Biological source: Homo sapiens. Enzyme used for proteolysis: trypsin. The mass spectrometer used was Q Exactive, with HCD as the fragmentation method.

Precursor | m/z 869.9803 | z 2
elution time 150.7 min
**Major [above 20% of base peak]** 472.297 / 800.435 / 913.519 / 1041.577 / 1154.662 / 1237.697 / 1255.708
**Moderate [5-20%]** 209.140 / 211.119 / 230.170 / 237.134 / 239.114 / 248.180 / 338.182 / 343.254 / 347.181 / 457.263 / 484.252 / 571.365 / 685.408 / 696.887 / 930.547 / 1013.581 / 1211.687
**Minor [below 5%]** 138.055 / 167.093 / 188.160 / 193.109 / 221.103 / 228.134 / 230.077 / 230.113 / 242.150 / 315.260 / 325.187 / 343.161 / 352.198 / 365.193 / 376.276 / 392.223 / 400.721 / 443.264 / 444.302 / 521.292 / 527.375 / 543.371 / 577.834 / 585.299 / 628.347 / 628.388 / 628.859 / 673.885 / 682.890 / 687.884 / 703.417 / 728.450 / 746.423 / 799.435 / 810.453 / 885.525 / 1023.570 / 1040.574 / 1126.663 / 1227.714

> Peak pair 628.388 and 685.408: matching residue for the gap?
With a residue mass of 57.021, glycine (G) matches the gap of 57.020.

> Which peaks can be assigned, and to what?
y4 484.25, y5 +T 585.30, b1 +(+229.16)-L 343.25, b2 +E 472.30, b3 +V 571.37, b4 +G 628.39, b5 +G 685.41, b6 +D 800.44, b7 +I 913.52, b8 +Q 1041.58, b9 +L 1154.66, b10 +T 1255.71, b11++ +H 696.89, b12++ +V 746.42, b13++ +Q 810.45, y2-H2O 230.11, b8-H2O 1023.57, b10-H2O 1237.70, b11-H2O++ 687.88, a1 315.26, a2 444.30, a3 543.37, a7 885.53, a8 1013.58, a9 1126.66, a10 1227.71, internal HV-CO 209.14, internal TH-CO 211.12, internal TH-H2O 221.10, internal VQ 228.13, internal GGD 230.08, internal HV 237.13, internal TH 239.11, internal IQ 242.15, internal THV 338.18, internal EVGG 343.16, internal LTH 352.20, internal HVQ 365.19, tag ion 230.17

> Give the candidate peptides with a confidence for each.
(+229.16)-LEVGGDIQLTHVQT
Match probability: 99%

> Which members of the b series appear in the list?
b1, b2, b3, b4, b5, b6, b7, b8, b9, b10, b11, b12 and b13.

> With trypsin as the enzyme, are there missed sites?
No site was missed.

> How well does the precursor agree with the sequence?
Calculation gives m/z 869.9805, hence an error of -0.2 ppm.